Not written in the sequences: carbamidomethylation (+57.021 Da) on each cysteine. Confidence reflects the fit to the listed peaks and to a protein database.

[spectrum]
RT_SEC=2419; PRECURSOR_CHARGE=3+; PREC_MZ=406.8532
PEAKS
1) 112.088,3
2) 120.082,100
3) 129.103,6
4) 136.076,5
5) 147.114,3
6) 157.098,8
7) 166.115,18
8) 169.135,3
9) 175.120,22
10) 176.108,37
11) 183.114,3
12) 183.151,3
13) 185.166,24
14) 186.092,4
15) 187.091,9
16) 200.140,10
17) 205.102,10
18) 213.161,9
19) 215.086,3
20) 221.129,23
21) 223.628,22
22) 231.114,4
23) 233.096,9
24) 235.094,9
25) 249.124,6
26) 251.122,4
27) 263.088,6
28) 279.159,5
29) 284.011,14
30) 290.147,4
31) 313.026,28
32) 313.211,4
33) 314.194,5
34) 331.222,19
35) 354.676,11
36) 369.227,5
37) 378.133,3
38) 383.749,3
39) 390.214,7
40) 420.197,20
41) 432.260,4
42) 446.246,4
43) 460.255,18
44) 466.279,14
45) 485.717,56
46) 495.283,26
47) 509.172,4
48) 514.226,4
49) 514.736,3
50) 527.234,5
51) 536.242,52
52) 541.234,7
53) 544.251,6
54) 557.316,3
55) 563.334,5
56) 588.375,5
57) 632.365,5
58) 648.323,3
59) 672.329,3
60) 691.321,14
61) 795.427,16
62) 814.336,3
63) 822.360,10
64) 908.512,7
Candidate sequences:
#1 FTMMFDDRR	99%
Modified residues: none | Formula: C52H79N15O15S2 | Precursor mass error: +4.6 ppm | Precursor neutral mass: 1217.538 Da
Ions assigned: 120.082 [imm F] | 485.717 [y7(2+)] | 536.242 [y8(2+)] | 221.129 [a2] | 223.628 [y3(2+)] | 175.120 [y1] | 420.197 [y6(2+)] | 331.222 [y2] | 166.115 [y2(2+)] | 691.321 [y5-17] | 354.676 [y5(2+)] | 205.102 [internal-TM-28] | 822.360 [y6-17] | 235.094 [internal-MM-28] | 233.096 [internal-TM] | 249.124 [b2] | 544.251 [y4-17] | 263.088 [internal-MM] | 527.234 [y8-18(2+)] | 314.194 [y2-17] | 313.211 [y2-18] | 446.246 [y3] | 231.114 [b2-18] | 509.172 [internal-MFDD] | 112.088 [imm R-17] | 378.133 [internal-FDD] | 215.086 [internal-TM-18]

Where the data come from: This one is from Homo sapiens. Fragmentation type: HCD.